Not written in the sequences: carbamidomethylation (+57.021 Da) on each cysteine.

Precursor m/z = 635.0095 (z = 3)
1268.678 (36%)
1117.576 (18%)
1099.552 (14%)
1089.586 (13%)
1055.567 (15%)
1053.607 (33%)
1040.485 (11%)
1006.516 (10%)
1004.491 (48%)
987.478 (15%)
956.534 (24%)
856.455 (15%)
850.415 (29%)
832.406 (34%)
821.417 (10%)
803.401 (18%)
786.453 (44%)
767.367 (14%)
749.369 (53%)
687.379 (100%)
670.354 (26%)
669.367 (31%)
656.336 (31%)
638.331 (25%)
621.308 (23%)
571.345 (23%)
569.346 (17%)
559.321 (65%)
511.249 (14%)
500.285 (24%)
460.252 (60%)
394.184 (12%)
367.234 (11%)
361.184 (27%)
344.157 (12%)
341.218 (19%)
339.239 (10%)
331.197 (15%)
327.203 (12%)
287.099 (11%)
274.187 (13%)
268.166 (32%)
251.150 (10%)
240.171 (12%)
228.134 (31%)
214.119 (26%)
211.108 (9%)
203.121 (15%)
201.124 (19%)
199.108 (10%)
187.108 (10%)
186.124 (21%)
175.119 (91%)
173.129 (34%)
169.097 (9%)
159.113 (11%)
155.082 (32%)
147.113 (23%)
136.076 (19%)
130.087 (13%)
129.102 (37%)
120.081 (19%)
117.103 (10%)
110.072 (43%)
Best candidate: VQQHGAQTPGLVQVVADR
ID confidence: near certain, 99%
Close rivals: nothing close
Modified residues: none; Calculated monoisotopic mass: 1902.0072 Da; Matched intensity: 58%; Bond coverage: 11 of 17; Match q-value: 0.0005; Precursor neutral mass: 1902.007 Da; Order not shown by the fragments: V1-Q2, Q3-A6, P9-G10, A16-D17
Peaks accounted for: 687.379 -> y6; 175.119 -> y1; 559.321 -> y5; 460.252 -> y4; 749.369 -> b7; 1004.491 -> b10; 786.453 -> y7; 110.072 -> Imm-H; 832.406 -> b8-18; 1053.607 -> y10; 155.082 -> int PG; 268.166 -> int PGL; 228.134 -> b2; 669.367 -> y6-18; 850.415 -> b8; 361.184 -> y3; 670.354 -> y6-17; 621.308 -> b6; 341.218 -> int LVQ; 1117.576 -> b11; 1089.586 -> a11; 327.203 -> int VQV; 394.184 -> int QQH; 344.157 -> y3-17; 367.234 -> int PGLV; 199.108 -> int TP; 211.108 -> b2-17

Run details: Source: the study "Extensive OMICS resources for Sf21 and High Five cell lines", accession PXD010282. Species in the dataset: Spodoptera frugiperda and Trichoplusia ni. Proteolytic enzyme: trypsin. These are deconvoluted peaks, so an ion of higher charge, the precursor included, can appear at its 1+ m/z.